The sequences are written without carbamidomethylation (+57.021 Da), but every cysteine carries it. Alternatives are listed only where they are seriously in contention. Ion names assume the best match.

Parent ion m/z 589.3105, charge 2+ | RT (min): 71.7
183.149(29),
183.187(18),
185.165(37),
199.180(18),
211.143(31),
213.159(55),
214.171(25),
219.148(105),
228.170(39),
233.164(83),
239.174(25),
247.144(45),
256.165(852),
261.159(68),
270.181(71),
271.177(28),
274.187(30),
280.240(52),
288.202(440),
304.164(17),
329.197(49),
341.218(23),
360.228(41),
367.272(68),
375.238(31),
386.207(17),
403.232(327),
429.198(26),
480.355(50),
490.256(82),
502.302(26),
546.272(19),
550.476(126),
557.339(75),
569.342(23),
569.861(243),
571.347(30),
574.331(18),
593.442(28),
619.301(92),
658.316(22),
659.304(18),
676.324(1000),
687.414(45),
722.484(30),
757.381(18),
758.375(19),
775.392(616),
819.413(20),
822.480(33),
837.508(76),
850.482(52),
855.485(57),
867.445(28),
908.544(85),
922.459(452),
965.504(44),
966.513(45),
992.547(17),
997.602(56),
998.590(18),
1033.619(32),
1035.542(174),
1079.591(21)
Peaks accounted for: y2 +IR = 288.20, y4 +SD = 490.26, y5 +E = 619.30, y6 +G = 676.32, y8 +FV = 922.46, y9 +L = 1035.54, b2 +(carb)-VL = 256.17, b3 +F = 403.23, b4 +V = 502.30, b7 +GES = 775.39, y2-NH3 = 271.18, y6-H2O = 658.32, b7-H2O = 757.38, a2 = 228.17, a3 = 375.24, internal-FV-CO = 219.15, internal-LF-CO = 233.16, internal-FV = 247.14, internal-LF = 261.16, internal-FVG = 304.16, internal-LFV = 360.23
Best hit: (carb)-VLFVGESDIR
Estimated confidence: 0.99
Formula: C52H84N14O17; Calculated monoisotopic mass: 1176.6139 Da; Explained intensity: 71%; From protein: HCLS1-binding protein 3 (HS1BP3, Q53T59); Species: Homo sapiens; Neutral mass: 1176.606 Da; Residues the ladder does not order: I9-R10

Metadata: The sample is from Homo sapiens. Sample conditions: strain: BT-474; material: cultured breast cancer cells; extract: full proteome, hydrophilic strong anion exchange fractionation; fraction: 11. Cleaved with trypsin. Fragmentation type: HCD.